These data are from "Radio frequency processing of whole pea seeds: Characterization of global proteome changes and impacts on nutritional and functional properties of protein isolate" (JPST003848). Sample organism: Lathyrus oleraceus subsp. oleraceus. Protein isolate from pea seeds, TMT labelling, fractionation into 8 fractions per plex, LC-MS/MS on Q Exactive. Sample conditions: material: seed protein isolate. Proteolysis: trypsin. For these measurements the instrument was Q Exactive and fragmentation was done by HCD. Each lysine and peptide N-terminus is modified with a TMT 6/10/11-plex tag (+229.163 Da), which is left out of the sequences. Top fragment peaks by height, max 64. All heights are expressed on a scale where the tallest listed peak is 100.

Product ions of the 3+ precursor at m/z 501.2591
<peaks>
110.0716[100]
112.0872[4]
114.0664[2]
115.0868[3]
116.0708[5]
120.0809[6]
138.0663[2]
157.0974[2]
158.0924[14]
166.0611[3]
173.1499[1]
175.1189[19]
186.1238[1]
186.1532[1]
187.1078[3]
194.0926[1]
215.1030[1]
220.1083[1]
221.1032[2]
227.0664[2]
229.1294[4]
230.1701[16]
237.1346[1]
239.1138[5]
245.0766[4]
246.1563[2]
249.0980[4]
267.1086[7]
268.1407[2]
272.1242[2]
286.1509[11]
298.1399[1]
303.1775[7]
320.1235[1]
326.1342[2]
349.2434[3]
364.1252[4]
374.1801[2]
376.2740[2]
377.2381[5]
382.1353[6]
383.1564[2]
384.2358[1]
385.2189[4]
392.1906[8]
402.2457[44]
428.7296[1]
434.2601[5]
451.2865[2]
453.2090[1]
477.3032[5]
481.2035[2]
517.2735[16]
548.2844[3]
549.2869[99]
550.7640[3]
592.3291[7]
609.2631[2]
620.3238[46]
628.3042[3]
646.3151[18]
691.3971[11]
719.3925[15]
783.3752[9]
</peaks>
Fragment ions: y1 +R = 175.1189 | y2 +A = 246.1563 | y3 +G = 303.1775 | y4 +V = 402.2457 | y5 +D = 517.2735 | y6 +E = 646.3151 | y7 +H = 783.3752 | y7 2+ = 392.1906 | b1 +F = 377.2381 | b2 +G = 434.2601 | b3 +D = 549.2869 | b4 +A = 620.3238 | b5 +V = 719.3925 | b6 2+ +H = 428.7296 | b8 2+ +ED = 550.7640 | y1-NH3 = 158.0924 | y2-NH3 = 229.1294 | y3-NH3 = 286.1509 | y4-H2O = 384.2358 | y4-NH3 = 385.2189 | y6-H2O = 628.3042 | a1 = 349.2434 | a4 = 592.3291 | a5 = 691.3971 | internal VG = 157.0974 | internal DV-CO = 187.1078 | internal DV = 215.1030 | internal ED-H2O = 227.0664 | internal VH = 237.1346 | internal HE-CO = 239.1138 | internal ED = 245.0766 | internal HE-H2O = 249.0980 | internal HE = 267.1086 | internal DVG = 272.1242 | internal HED-H2O = 364.1252 | internal HED = 382.1353 | internal VHED = 481.2035 | H immonium = 110.0716 | R-NH3 immonium = 112.0872 | F immonium = 120.0809 | cleaved tag = 230.1701
Best candidate: FGDAVHEDVGAR
Certainty: almost certain, 99%
Modifications: only the fixed ones
Theoretical neutral mass: 1500.7524 Da
Share of listed intensity explained: 92%
Backbone bonds with an ion: 11 of 11
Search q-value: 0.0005
Measured neutral mass: 1500.755 Da
Order not shown by the fragments: none